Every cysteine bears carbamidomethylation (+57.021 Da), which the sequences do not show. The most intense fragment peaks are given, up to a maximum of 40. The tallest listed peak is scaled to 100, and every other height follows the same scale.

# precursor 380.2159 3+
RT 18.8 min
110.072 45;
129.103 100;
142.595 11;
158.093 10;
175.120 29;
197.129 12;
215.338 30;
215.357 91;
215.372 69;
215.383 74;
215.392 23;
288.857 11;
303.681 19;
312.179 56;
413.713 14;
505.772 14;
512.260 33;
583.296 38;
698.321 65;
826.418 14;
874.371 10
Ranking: {"KALKDAAEHR": "very high"}
Chemical formula: C48H83N17O15 | Theoretical neutral mass: 1137.6255 Da | Precursor mass error: +0.4 ppm | Share of listed intensity explained: 41% | Source protein: Small ribosomal subunit protein mS26 (MRPS26, Q9BYN8) | Position in protein: 94-103 | Observed mass: 1137.626 Da | Order not fixed by the main ion series: A2-L3, A7-E8
Ions assigned:
175.12  y1
312.18  y2
512.26  y4
583.30  y5
698.32  y6
826.42  y7
413.71  y7++
505.77  y9++
158.09  y1-NH3
110.07  imm H

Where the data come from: The sample was digested using trypsin. Fragmentation mode: HCD.